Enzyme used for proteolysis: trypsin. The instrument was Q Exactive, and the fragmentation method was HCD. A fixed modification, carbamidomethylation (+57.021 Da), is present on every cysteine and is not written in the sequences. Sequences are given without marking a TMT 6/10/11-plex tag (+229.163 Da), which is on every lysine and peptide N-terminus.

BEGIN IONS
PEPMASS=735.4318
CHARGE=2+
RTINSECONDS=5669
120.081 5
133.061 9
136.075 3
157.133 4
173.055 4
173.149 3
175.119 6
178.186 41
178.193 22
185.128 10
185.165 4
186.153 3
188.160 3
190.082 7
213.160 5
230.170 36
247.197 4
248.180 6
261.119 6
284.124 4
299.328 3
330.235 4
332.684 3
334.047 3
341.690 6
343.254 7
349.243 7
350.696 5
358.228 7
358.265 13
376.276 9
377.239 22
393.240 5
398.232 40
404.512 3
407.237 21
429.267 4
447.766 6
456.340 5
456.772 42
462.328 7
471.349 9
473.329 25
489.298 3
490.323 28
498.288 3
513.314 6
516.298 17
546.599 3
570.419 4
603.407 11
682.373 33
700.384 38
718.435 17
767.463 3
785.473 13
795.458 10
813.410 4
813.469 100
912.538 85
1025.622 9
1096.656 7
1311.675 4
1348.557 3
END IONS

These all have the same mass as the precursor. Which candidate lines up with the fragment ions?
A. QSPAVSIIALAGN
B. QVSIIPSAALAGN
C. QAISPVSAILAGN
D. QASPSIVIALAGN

D, namely QASPSIVIALAGN. Matched b and y ion counts: 7 for A, 6 for B, 7 for C and 11 for D.

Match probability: 0.99
Fragment assignments: 133.061: y1 | 157.133: int IA-CO | 173.055: y2-NH3 | 185.128: int IA | 185.165: int IV-CO | 190.082: y2 | 213.160: int IV | 230.170: tag ion | 261.119: y3 | 330.235: a1 | 358.228: b1 | 429.267: b2 | 498.288: b3-H2O | 516.298: b3 | 682.373: b5-H2O | 700.384: b5 | 785.473: a6 | 795.458: b6-H2O | 813.469: b6 | 912.538: b7 | 1025.622: b8 | 1096.656: b9